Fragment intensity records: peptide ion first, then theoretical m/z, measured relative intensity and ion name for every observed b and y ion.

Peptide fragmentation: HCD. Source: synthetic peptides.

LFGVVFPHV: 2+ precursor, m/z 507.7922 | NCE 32
118.086 4 <y1>
255.145 27 <y2>
261.160 18 <b2>
318.181 19 <b3>
352.198 100 <y3>
499.266 15 <y4>
598.335 19 <y5>
697.403 3 <y6>
754.425 42 <y7>
901.493 11 <y8>

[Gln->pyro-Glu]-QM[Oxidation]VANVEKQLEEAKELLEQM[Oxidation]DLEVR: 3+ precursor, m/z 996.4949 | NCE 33
175.119 39 <y1>
259.075 56 <b2>
274.187 71 <y2>
358.143 100 <b3>
403.230 23 <y3>
429.180 59 <b4>
516.314 48 <y4>
543.223 34 <b5>
570.790 5 <b10++>
631.341 23 <y5>
642.292 62 <b6>
759.895 15 <y12++>
771.334 5 <b7>
778.376 25 <y6>
795.414 18 <y13++>
859.935 6 <y14++>
863.919 38 <b15++>
906.435 47 <y7>
920.461 16 <b16++>
924.456 7 <y15++>
980.998 9 <y16++>
1027.488 18 <b9>
1035.478 81 <y8>
1041.525 12 <b18++>
1045.028 6 <y17++>
1109.075 16 <y18++>
1140.572 12 <b10>
1148.562 51 <y9>
1173.597 19 <y19++>
1223.131 6 <y20++>
1261.646 37 <y10>
1269.614 10 <b11>
1280.152 9 <y21++>
1315.671 8 <y22++>
1390.688 29 <y11>
1469.694 15 <b13>

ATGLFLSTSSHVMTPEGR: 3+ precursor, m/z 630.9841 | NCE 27
173.092 18 <b2>
230.114 8 <b3>
232.140 7 <y2>
343.198 11 <b4>
458.236 13 <y4>
463.729 4 <y8++>
490.266 6 <b5>
507.245 2 <y9++>
550.761 6 <y10++>
559.283 10 <y5>
601.285 15 <y11++>
603.350 3 <b6>
644.801 62 <y12++>
690.324 17 <y6>
701.343 63 <y13++>
765.885 6 <b15++>
774.877 100 <y14++>
789.392 9 <y7>
831.419 10 <y15++>
859.930 60 <y16++>
910.454 2 <y17++>
926.451 5 <y8>
1013.483 3 <y9>
1100.515 2 <y10>
1201.563 2 <y11>
1288.595 4 <y12>